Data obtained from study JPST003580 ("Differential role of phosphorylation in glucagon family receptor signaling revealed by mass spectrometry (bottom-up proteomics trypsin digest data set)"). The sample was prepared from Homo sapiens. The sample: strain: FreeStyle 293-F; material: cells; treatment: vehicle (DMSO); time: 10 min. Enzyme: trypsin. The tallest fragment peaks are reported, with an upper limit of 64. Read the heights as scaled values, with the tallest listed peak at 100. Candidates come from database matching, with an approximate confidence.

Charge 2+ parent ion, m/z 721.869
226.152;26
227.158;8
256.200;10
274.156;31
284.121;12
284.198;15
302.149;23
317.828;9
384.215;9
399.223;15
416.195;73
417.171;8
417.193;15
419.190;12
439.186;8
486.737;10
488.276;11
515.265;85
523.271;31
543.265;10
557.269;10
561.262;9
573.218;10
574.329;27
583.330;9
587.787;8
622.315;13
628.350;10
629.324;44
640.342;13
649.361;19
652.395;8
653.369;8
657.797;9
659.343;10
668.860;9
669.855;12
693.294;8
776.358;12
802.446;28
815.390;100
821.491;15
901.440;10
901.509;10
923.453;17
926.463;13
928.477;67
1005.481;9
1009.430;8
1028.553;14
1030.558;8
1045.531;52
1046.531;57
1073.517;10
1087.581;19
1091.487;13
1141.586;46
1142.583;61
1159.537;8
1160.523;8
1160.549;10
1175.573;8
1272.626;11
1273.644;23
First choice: (+57.02)-IMNVIGEPIDER (0.85) / none of these (0.15)
Monoisotopic mass: 1441.7235 Da
Matched intensity: 45%
Backbone bonds with an ion: 7 of 11
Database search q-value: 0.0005
Protein: ATP synthase F(1) complex subunit beta, mitochondrial (ATP5F1B, P06576)
Organism: Homo sapiens
Observed mass: 1441.723 Da
Residues the ladder does not order: G6-E7, P8-I9, D10-R12
Annotated peaks: [(419.19, "y3 +DER"), (629.32, "y5 +PI"), (815.39, "y7 +GE"), (928.48, "y8 +I"), (1141.59, "y10 +NV"), (1272.63, "y11 +M"), (302.15, "b2 +(+57.02)-IM"), (416.20, "b3 +N"), (515.27, "b4 +V"), (628.35, "b5 +I"), (274.16, "a2"), (399.22, "internal VIGE"), (1142.58, "y10 M+1")]